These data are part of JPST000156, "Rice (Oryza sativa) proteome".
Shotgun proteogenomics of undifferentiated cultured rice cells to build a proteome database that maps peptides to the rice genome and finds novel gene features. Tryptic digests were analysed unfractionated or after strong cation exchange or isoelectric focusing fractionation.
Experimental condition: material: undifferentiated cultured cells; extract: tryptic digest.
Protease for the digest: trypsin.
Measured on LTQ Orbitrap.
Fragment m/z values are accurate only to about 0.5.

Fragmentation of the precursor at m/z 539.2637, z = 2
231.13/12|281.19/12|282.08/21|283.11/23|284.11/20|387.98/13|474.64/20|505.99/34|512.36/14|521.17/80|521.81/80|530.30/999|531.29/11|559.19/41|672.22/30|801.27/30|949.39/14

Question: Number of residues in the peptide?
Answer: Residues: 9.

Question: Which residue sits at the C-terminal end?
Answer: That is lysine (K).

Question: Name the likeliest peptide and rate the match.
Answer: EFELSHTSK [0.99]

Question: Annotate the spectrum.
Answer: y(5) at 559.19 | y(6) at 672.22 | y(7) at 801.27 | y(8)²⁺ at 474.64 | b(3)-H2O at 387.98 | precursor-H2O²⁺ at 530.30